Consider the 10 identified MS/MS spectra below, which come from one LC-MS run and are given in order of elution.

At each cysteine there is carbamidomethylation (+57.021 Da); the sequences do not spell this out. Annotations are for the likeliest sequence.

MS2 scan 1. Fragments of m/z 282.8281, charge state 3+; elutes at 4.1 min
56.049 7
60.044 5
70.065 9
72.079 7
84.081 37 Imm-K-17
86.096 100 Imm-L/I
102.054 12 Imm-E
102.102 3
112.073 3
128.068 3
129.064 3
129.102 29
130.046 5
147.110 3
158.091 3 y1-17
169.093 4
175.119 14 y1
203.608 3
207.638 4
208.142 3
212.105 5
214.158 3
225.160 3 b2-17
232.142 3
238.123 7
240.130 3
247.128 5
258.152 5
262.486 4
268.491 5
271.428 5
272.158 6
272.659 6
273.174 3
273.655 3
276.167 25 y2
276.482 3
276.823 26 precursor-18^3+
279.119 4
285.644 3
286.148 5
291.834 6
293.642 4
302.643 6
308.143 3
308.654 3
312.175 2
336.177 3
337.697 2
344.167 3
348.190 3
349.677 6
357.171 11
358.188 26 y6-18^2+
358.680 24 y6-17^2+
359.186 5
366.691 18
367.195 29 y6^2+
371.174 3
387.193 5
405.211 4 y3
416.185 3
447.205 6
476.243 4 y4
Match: LKEAETR (98%)
Modifications: none; Elemental formula: C35H63N11O13; Calculated monoisotopic mass: 845.4607 Da; Backbone bonds with an ion: 5 of 6; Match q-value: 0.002

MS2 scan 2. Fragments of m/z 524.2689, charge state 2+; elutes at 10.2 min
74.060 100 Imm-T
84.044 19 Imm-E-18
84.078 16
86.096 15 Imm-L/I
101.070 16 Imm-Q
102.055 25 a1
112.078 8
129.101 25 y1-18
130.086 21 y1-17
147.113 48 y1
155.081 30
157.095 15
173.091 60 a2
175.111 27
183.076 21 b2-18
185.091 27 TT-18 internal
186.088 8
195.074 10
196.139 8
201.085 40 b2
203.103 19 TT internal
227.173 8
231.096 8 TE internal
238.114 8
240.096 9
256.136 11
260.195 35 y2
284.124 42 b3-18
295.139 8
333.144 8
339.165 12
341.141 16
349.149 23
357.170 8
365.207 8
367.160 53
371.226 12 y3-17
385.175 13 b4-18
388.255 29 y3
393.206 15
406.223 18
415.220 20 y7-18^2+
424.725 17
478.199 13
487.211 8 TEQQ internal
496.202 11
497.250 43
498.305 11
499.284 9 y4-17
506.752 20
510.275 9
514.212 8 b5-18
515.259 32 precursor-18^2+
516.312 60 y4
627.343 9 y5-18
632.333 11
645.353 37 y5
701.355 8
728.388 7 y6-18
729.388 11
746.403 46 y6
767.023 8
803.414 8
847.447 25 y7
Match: EATTEQQLK (99%)
Modifications: none; Elemental formula: C43H74N12O18; Calculated monoisotopic mass: 1046.5244 Da; Backbone bonds with an ion: 7 of 8; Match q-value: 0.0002; Source protein: Betaine--homocysteine S-methyltransferase 1 (BHMT, Q93088); Position in protein: 387-395; Taxon: Homo sapiens

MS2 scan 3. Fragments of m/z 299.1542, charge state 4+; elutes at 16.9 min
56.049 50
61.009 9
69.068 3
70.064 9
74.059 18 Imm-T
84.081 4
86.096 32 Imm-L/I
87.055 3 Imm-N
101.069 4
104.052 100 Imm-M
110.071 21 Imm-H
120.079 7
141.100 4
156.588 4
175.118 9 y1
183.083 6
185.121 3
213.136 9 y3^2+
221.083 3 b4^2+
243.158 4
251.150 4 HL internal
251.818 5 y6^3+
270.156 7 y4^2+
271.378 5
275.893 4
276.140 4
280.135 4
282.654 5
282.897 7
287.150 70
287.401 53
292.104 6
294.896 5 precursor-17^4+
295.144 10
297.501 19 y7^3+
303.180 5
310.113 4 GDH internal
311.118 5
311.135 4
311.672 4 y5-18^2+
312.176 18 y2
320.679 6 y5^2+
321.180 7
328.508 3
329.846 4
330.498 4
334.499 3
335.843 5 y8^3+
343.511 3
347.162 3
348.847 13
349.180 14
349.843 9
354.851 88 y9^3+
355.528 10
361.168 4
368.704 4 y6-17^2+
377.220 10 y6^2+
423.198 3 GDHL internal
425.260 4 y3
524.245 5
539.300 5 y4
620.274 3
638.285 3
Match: MGDHLTNLHR (90%)
Modifications: none; Elemental formula: C49H80N18O15S; Calculated monoisotopic mass: 1192.5771 Da; Backbone bonds with an ion: 9 of 9; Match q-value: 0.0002; Source protein: Ferritin light chain (FTL, P02792); Position in protein: 145-154; Taxon: Homo sapiens

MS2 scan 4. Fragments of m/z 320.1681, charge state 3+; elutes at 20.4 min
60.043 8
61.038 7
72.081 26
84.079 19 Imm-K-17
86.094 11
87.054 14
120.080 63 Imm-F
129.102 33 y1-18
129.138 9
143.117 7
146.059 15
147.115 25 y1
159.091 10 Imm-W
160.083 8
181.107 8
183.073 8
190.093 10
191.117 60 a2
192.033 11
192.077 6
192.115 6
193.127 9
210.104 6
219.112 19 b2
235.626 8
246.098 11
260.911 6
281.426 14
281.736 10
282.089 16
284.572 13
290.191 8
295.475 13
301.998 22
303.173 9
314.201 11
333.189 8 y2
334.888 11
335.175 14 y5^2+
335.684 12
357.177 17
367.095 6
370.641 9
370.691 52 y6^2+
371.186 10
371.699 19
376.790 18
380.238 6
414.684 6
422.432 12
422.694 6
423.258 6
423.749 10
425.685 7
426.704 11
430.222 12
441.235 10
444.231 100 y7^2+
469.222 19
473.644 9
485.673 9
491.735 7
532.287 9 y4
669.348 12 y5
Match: AFAHAQWK (99%)
Modifications: none; Elemental formula: C46H63N13O10; Calculated monoisotopic mass: 957.4821 Da; Backbone bonds with an ion: 6 of 7; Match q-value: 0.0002; Source protein: UDP-glucuronosyltransferase 1A9 (UGT1A9, O60656); Position in protein: 92-99; Taxon: Homo sapiens

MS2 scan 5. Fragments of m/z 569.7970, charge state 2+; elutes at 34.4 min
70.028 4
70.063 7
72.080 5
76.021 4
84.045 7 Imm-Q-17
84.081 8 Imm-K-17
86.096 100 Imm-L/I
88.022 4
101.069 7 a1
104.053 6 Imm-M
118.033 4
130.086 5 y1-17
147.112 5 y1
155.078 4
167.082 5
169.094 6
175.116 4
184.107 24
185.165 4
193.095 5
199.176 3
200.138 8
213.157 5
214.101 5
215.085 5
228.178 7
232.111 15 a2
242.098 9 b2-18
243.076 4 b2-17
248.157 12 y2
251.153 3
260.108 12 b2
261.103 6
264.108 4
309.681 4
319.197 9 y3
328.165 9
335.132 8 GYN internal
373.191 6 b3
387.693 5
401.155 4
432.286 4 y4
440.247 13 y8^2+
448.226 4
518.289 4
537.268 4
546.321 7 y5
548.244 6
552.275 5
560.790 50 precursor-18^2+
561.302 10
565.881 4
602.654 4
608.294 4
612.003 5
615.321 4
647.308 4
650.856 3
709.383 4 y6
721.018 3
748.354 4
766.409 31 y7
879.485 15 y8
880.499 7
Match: QMIGYNLATK (99%)
Modifications: none; Elemental formula: C50H83N13O15S; Calculated monoisotopic mass: 1137.5852 Da; Backbone bonds with an ion: 8 of 9; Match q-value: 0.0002; Source protein: Succinate--CoA ligase [GDP-forming] subunit beta, mitochondrial (SUCLG2, Q96I99); Position in protein: 119-128; Taxon: Homo sapiens

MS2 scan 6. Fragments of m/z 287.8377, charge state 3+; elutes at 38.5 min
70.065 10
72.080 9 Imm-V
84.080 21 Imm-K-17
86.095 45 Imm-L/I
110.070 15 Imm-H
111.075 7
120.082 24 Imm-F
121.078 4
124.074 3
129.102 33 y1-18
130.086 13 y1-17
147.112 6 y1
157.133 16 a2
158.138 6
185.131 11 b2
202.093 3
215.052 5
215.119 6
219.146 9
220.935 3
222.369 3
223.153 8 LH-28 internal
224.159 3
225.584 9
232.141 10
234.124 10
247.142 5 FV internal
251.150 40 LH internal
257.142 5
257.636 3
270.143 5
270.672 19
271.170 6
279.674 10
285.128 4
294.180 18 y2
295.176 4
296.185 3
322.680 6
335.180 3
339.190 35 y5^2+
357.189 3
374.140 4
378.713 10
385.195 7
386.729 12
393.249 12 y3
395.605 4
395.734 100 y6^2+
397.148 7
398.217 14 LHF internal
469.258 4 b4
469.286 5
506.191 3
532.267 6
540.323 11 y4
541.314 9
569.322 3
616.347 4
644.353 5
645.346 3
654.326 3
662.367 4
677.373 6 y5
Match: ALHFVFK (99%)
Modifications: none; Elemental formula: C44H64N10O8; Calculated monoisotopic mass: 860.4909 Da; Backbone bonds with an ion: 6 of 6; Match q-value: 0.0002; Source protein: Glyoxalase domain-containing protein 4 (GLOD4, Q9HC38); Position in protein: 6-12; Taxon: Homo sapiens

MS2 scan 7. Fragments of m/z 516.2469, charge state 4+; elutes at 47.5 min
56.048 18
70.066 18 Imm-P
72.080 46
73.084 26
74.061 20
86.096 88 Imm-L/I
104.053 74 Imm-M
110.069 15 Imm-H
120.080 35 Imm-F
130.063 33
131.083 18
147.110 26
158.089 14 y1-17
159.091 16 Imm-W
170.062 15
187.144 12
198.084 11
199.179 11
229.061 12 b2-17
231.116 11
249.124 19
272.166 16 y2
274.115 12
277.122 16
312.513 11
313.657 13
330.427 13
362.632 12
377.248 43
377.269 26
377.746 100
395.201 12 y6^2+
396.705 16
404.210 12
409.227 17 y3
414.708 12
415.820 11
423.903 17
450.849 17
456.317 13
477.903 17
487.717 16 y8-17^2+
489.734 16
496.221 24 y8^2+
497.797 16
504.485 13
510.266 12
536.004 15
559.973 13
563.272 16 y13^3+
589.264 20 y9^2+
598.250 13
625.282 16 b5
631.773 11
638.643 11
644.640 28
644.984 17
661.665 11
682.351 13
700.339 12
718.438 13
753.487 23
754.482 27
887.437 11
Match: MNEHLLFWSDWGHHPR (90%)
Modifications: none; Elemental formula: C95H128N28O23S; Calculated monoisotopic mass: 2060.9428 Da; Backbone bonds with an ion: 7 of 15; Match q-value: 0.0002; Source protein: Low-density lipoprotein receptor-related protein 2 (LRP2, P98164); Position in protein: 1563-1578; Taxon: Homo sapiens

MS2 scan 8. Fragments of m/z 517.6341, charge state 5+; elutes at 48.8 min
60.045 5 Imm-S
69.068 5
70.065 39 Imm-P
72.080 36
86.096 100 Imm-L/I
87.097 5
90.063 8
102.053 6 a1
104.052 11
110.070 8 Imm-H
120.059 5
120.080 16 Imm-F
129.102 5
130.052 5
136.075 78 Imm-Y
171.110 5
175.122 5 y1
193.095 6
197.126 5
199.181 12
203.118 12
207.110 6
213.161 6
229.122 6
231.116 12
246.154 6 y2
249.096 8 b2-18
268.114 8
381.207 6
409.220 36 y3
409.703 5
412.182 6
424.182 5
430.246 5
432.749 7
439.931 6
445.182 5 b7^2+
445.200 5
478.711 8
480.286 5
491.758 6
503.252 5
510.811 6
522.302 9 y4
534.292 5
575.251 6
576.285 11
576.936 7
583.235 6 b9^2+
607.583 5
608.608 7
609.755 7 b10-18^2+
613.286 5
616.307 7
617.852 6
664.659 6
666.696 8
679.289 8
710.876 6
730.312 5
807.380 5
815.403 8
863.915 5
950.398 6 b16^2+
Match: EHWSHDPFEAFKDSEGYIYAR (90%)
Modifications: none; Elemental formula: C119H158N30O36; Calculated monoisotopic mass: 2583.1455 Da; Backbone bonds with an ion: 7 of 20; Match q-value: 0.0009; Source protein: Aminoacylase-1 (ACY1, Q03154); Position in protein: 89-109; Taxon: Homo sapiens

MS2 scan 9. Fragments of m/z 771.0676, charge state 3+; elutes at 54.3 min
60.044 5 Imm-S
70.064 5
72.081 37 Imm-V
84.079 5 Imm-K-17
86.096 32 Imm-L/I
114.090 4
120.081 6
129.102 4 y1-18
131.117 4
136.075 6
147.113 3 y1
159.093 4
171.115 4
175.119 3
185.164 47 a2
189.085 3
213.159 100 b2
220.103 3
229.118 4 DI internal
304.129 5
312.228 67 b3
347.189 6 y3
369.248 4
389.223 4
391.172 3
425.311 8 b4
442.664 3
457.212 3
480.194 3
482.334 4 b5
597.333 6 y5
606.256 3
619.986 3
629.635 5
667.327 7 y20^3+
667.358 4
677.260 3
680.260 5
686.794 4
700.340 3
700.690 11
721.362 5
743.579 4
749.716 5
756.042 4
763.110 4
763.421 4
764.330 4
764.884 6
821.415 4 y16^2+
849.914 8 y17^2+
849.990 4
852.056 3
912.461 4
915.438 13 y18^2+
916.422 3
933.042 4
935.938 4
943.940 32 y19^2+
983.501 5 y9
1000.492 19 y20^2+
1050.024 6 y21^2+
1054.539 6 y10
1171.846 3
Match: VLVIGMGNSGTDIAVEASHLAEK (99%)
Modifications: none; Elemental formula: C99H167N27O34S; Calculated monoisotopic mass: 2310.1889 Da; Backbone bonds with an ion: 11 of 22; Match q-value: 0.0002; Source protein: Flavin-containing monooxygenase 1 (FMO1, Q01740); Position in protein: 187-209; Taxon: Homo sapiens

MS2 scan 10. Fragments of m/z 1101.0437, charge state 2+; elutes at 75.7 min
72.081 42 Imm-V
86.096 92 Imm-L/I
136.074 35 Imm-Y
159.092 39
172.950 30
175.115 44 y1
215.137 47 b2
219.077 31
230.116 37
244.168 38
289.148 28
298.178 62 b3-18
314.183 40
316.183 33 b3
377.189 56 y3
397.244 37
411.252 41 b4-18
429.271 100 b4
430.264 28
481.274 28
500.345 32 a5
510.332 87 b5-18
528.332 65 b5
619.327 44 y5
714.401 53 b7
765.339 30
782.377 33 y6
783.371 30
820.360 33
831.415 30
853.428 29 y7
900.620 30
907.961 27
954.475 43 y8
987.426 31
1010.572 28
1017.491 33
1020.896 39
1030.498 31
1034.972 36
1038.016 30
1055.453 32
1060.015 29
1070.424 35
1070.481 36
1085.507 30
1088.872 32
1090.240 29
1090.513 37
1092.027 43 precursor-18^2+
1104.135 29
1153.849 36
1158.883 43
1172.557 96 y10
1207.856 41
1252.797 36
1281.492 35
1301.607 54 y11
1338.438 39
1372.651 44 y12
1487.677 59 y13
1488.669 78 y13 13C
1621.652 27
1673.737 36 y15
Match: LTTLVDADAEAFTAYLEAMR (99%)
Modifications: none; Elemental formula: C97H153N23O33S; Calculated monoisotopic mass: 2200.0722 Da; Backbone bonds with an ion: 14 of 19; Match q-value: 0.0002; Source protein: Formimidoyltransferase-cyclodeaminase (FTCD, O95954); Position in protein: 405-424; Taxon: Homo sapiens

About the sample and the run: Biological source: Homo sapiens. Digestion enzyme: trypsin. The fragmentation method was CID, and the measurements were made on 6550 iFunnel Q-TOF LC/MS.